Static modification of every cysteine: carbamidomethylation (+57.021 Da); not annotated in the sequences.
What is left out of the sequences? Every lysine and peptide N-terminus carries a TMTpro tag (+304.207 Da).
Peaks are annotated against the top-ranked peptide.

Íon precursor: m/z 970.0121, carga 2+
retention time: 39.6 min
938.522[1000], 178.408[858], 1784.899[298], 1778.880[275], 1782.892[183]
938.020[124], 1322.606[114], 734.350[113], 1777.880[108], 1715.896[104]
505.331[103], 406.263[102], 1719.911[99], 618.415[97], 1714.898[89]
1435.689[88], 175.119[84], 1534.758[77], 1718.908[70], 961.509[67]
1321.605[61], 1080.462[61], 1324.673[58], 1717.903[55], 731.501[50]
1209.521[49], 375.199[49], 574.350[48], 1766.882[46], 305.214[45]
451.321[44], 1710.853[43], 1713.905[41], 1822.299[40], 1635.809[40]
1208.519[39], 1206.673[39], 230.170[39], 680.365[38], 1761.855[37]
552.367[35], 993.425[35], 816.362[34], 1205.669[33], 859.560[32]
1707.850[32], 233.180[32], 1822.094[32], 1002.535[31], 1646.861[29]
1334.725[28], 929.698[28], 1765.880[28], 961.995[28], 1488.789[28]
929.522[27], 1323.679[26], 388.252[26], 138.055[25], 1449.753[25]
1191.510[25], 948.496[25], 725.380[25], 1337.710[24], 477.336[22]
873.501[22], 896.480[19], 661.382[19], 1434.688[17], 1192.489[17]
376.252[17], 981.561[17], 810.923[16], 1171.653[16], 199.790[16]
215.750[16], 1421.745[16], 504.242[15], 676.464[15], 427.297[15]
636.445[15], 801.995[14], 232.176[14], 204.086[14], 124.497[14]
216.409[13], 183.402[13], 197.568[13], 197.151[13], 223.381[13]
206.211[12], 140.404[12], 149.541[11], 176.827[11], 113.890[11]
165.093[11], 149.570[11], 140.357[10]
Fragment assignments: 175.119 = y1 | 305.214 = whole tag | 375.199 = y3 | 406.263 = b1 | 477.336 = a2 | 504.242 = y4 | 505.331 = b2 | 618.415 = b3 | 731.501 = b4 | 734.350 = y6 | 859.560 = b5 | 993.425 = y9 | 1080.462 = y10 | 1205.669 = b9 | 1206.673 = b9 iso1 | 1208.519 = y11 | 1209.521 = y11 iso1 | 1321.605 = y12 | 1434.688 = y13
Candidate: TVILQSGSDMVEAER
Certainty: very strong, 99%
Modified residues: only the fixed ones
Molecular formula: C75[13C]7H140N20[15N]2O29S
Precursor mass error: +2.3 ppm
Bonds covered: 10 of 14
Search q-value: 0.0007
Order not fixed by the main ion series: G7-D9, M10-V11, A13-E14

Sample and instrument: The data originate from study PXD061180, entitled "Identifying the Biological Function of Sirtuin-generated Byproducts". Taxon: Homo sapiens. Conditions of this sample: strain: HCT116; material: cell lysate; extract: soluble fraction after 48-58 °C heat gradient; multiplexed treatments: water control, O-acetyl-ADP-ribose, ADP-ribose, nicotinamide, NAD, AMP (1 mM each). Digestion protease: trypsin. Measured on Orbitrap Fusion Lumos (HCD).